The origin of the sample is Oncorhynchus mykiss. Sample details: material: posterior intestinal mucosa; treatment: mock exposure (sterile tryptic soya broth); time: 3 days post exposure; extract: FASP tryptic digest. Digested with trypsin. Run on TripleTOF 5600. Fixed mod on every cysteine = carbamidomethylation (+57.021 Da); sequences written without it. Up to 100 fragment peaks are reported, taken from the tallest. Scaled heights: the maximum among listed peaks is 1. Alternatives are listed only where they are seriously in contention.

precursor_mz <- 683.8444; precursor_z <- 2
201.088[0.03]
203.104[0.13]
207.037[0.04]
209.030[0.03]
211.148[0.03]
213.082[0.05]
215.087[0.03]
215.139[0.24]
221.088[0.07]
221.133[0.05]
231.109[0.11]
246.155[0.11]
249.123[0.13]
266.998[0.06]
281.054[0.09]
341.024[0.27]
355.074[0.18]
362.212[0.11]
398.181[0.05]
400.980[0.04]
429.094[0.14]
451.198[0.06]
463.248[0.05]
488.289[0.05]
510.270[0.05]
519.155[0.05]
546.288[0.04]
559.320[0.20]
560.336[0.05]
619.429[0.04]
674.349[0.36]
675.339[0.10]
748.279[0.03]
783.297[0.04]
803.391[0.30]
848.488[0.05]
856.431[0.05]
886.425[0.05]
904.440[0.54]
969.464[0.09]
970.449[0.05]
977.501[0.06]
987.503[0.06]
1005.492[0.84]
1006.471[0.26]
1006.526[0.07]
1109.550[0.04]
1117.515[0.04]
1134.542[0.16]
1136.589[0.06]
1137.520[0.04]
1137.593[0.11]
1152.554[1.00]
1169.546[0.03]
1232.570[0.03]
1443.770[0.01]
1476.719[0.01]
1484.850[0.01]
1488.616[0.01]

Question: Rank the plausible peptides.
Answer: TLFTTEDALEAR - 99%

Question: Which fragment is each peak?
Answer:
- y10, 1152.554
- y9, 1005.492
- y8, 904.440
- y6, 674.349
- y7, 803.391
- b2, 215.139
- y5, 559.320
- y10-H2O, 1134.542
- internal FT, 249.123
- internal TT, 203.104
- y2, 246.155
- b3, 362.212
- precursor-NH3 2+, 675.339
- b4, 463.248
- y8-H2O, 886.425
- y4, 488.289
- b5-H2O, 546.288
- internal EA, 201.088